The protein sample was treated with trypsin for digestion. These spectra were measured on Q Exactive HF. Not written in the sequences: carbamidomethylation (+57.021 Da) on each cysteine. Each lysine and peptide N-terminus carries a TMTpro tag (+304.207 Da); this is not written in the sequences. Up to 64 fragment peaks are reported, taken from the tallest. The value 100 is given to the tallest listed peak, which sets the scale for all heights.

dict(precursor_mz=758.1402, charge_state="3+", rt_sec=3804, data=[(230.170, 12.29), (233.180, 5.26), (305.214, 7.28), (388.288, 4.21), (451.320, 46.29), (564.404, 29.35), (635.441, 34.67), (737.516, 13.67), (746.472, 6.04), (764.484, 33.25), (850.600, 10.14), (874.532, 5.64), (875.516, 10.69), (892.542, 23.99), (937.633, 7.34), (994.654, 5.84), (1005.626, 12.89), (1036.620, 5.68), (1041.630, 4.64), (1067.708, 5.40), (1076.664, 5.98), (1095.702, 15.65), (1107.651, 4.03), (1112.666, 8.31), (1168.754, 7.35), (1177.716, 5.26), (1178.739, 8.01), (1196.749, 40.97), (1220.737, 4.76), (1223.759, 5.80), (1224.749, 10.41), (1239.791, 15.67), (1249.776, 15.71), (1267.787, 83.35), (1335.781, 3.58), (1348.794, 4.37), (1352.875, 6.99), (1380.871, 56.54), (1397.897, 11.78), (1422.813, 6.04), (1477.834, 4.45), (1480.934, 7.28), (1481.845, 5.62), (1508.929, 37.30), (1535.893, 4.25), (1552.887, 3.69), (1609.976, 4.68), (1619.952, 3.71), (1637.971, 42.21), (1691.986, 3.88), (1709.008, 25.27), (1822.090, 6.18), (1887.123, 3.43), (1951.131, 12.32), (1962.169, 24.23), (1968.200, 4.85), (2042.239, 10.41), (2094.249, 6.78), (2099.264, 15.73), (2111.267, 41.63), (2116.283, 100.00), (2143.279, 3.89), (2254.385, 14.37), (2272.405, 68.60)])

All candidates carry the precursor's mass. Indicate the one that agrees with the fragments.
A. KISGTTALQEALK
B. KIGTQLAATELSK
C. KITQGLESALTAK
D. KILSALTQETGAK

A fits best. Ion types: b and y; matched: 23 for A, 6 for B, 6 for C and 6 for D.

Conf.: confident, 99%
Ions assigned: 305.21 = tag ion, 451.32 = y1, 564.40 = y2, 635.44 = y3, 737.52 = b1, 746.47 = y4-H2O, 764.48 = y4, 850.60 = b2, 874.53 = y5-H2O, 875.52 = y5-NH3, 892.54 = y5, 937.63 = b3, 994.65 = b4, 1005.63 = y6, 1067.71 = a5, 1076.66 = y7, 1095.70 = b5, 1168.75 = a6, 1177.72 = y8, 1178.74 = b6-H2O, 1196.75 = b6, 1239.79 = a7, 1249.78 = b7-H2O, 1267.79 = b7, 1335.78 = y10, 1352.88 = a8, 1380.87 = b8, 1422.81 = y11, 1480.93 = a9, 1508.93 = b9, 1535.89 = y12, 1609.98 = a10, 1619.95 = b10-H2O, 1637.97 = b10, 1691.99 = b11-NH3, 1709.01 = b11, 1822.09 = b12, 2272.41 = precursor